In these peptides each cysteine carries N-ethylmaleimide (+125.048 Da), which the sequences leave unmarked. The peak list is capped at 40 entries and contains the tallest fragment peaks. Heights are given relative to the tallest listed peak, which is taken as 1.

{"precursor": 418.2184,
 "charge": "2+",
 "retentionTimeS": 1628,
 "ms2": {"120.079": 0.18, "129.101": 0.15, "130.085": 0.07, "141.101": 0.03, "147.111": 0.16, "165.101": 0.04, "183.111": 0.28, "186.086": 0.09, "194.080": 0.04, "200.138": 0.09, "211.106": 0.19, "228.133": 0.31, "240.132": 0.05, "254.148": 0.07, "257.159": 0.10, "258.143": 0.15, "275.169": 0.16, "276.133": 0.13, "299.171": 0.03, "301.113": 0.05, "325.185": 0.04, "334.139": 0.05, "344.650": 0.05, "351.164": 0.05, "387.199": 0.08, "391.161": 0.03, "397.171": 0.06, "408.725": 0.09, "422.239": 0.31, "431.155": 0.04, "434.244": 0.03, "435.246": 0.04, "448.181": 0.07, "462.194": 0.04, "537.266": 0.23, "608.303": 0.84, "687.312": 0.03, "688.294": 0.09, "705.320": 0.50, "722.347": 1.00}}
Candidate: LNADFQK [very strong, 99%]
Modified residues: none; Mass error: -1.6 ppm; Cleavages seen: 6 of 6; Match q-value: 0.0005; Precursor neutral mass: 834.422 Da
Peaks accounted for:
120.079 imm F
129.101 y1-H2O
130.085 y1-NH3
147.111 y1
186.086 internal NA
200.138 a2
211.106 b2-NH3
228.133 b2
257.159 y2-H2O
258.143 y2-NH3
275.169 y2
276.133 internal FQ
299.171 b3
301.113 internal NAD
334.139 internal ADF
391.161 internal DFQ
397.171 b4-NH3
422.239 y3
448.181 internal NADF
462.194 internal ADFQ
537.266 y4
608.303 y5
705.320 y6-NH3
722.347 y6

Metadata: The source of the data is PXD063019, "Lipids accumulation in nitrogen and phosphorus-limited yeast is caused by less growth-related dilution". The study's record names Yarrowia lipolytica and Rhodotorula toruloides. Conditions of this sample: strain: IFO0880; material: cells; method: label-free data-dependent acquisition, Orbitrap Fusion Lumos. Peptides were produced with trypsin as the protease. The spectra were recorded with HCD fragmentation.